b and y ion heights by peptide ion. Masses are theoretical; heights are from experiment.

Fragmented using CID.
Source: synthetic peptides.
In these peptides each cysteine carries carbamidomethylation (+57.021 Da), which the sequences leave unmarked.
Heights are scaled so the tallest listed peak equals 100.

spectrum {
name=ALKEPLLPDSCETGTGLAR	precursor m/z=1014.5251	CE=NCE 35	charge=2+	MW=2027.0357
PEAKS
313.223  1 (b3+)
442.266  14 (b4+)
574.331  1 (y6+)
632.285  3 (y12++)
652.403  2 (b6+)
675.378  3 (y7+)
688.827  2 (y13++)
765.487  23 (b7+)
793.896  5 (y15++)
804.421  2 (y8+)
858.417  2 (y16++)
922.465  13 (y17++)
964.452  2 (y9+)
977.567  8 (b9+)
979.007  4 (y18++)
1051.484  19 (y10+)
1166.511  2 (y11+)
1263.563  100 (y12+)
1353.672  2 (b12+)
1376.647  11 (y13+)
1489.732  2 (y14+)
1586.784  51 (y15+)
1715.827  5 (y16+)
}

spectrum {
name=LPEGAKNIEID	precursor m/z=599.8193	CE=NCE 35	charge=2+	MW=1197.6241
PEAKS
211.144  4 (b2+)
247.129  16 (y2+)
298.674  2 (b6++)
340.187  5 (b3+)
355.695  3 (b7++)
376.171  2 (y3+)
397.208  2 (b4+)
401.719  1 (y7++)
412.237  6 (b8++)
430.230  3 (y8++)
468.245  18 (b5+)
476.759  41 (b9++)
489.255  3 (y4+)
494.751  2 (y9++)
533.301  100 (b10++)
543.277  52 (y10++)
710.383  5 (b7+)
731.393  5 (y6+)
802.430  2 (y7+)
823.467  14 (b8+)
859.452  8 (y8+)
952.510  49 (b9+)
988.495  8 (y9+)
1065.594  2 (b10+)
1085.547  2 (y10+)
}

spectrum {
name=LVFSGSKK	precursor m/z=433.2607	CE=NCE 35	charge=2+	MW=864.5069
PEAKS
147.113  6 (y1+)
213.160  22 (b2+)
275.208  3 (y2+)
327.184  11 (y6++)
360.228  7 (b3+)
362.240  3 (y3+)
376.719  9 (y7++)
419.261  11 (y4+)
447.260  1 (b4+)
504.282  2 (b5+)
506.293  13 (y5+)
591.314  4 (b6+)
653.362  100 (y6+)
719.409  6 (b7+)
752.430  6 (y7+)
}

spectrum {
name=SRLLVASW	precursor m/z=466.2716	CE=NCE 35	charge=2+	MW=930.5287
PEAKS
205.097  65 (y1+)
244.140  7 (b2+)
292.129  79 (y2+)
357.224  7 (b3+)
363.166  58 (y3+)
364.227  15 (b7++)
470.309  2 (b4+)
569.377  93 (b5+)
575.319  2 (y5+)
640.414  81 (b6+)
688.403  9 (y6+)
727.446  100 (b7+)
}

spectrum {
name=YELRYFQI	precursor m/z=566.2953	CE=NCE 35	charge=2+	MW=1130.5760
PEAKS
260.160  6 (y2+)
293.113  13 (b2+)
406.197  2 (b3+)
407.229  3 (y3+)
436.719  4 (b6++)
500.748  100 (b7++)
725.362  5 (b5+)
726.393  6 (y5+)
839.477  17 (y6+)
872.430  20 (b6+)
1000.489  15 (b7+)
}

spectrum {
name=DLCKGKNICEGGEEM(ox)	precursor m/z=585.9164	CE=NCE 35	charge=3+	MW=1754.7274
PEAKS
166.053  2 (y1+)
229.118  2 (b2+)
259.126  3 (b4++)
295.096  4 (y2+)
389.149  2 (b3+)
465.247  4 (b8++)
538.181  3 (y5+)
545.263  5 (b9++)
574.265  32 (b5+)
609.784  6 (b10++)
638.295  2 (b11++)
667.224  6 (y6+)
684.300  1 (y12++)
702.360  1 (b6+)
731.327  35 (b13++)
764.315  8 (y13++)
795.848  100 (b14++)
827.255  2 (y7+)
}

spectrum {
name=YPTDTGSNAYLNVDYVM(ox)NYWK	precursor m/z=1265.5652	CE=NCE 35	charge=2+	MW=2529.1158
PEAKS
477.198  3 (b4+)
496.255  4 (y3+)
578.246  2 (b5+)
610.298  4 (y4+)
635.267  1 (b6+)
722.299  4 (b7+)
757.334  12 (y5+)
836.342  4 (b8+)
856.402  10 (y6+)
907.379  7 (b9+)
948.435  4 (y15++)
976.946  1 (y16++)
1019.466  24 (y7+)
1027.470  2 (y17++)
1070.443  14 (b10+)
1084.983  1 (y18++)
1134.492  27 (y8+)
1135.507  12 (y19++)
1183.527  15 (b11+)
1233.561  100 (y9+)
1297.570  4 (b12+)
1347.604  29 (y10+)
1396.638  16 (b13+)
1460.688  26 (y11+)
1511.665  20 (b14+)
1623.751  21 (y12+)
1674.728  2 (b15+)
1694.788  10 (y13+)
1773.797  4 (b16+)
1808.831  7 (y14+)
1895.863  2 (y15+)
1920.832  2 (b17+)
1952.885  5 (y16+)
}